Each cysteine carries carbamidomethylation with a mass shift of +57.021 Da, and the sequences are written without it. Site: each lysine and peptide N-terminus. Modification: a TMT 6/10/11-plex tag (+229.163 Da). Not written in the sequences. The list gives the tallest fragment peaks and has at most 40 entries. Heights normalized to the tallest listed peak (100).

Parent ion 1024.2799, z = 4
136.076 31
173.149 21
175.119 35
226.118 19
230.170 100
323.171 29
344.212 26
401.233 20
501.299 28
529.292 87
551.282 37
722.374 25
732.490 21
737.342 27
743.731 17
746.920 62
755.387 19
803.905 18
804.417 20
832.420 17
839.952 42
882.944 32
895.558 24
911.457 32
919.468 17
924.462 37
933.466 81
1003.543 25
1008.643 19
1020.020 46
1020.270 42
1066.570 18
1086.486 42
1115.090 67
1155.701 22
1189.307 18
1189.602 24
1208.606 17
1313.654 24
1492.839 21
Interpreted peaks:
230.17 tag ion
529.29 b(3)
933.47 b(13)²⁺
1115.09 y(17)²⁺
746.92 y(10)²⁺
1020.02 parent-NH3⁴⁺
839.95 y(12)²⁺
1020.27 parent-NH3⁴⁺ 13C
1086.49 b(8)
924.46 b(13)-H2O²⁺
551.28 PPQLD internal
175.12 y(1)
882.94 b(12)²⁺
136.08 immonium Y
323.17 PPQ internal
501.30 a(3)
344.21 b(1)
1003.54 y(22)³⁺
722.37 b(9)²⁺
895.56 y(5)
1155.70 y(7)
732.49 y(4)
1492.84 y(10)
401.23 b(2)
226.12 QP internal
1008.64 y(6)
755.39 b(5)
803.91 b(10)²⁺
1066.57 y(16)²⁺
1208.61 b(18)²⁺
743.73 y(17)³⁺
832.42 b(11)²⁺
Candidates, best first: {"NGQPESEDKYGTTPPQLDADSSYFLYSKLR": "99%"}
Modifications: only the fixed ones | Formula: C174[13C]12H284N41[15N]3O59 | Calculated monoisotopic mass: 4093.0889 Da | Precursor error: +0.4 ppm | Matched intensity: 86% | Bonds covered: 18 of 29 | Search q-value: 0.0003 | Protein: Ig-like domain-containing protein (A0A3Q1M3L6) | Protein positions: 290-319 | Species: Bos taurus | Precursor neutral mass: 4093.090 Da | Order not fixed by the main ion series: P4-E5, S6-D8, P15-D18, A19-D20, S21-Y23, S27-L29

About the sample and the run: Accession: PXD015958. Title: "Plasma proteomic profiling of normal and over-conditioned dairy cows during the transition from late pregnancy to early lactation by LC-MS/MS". Sample species: Bos taurus. The sample: strain: Holstein; material: blood plasma. Protease: trypsin. Instrument of acquisition: Q Exactive Plus.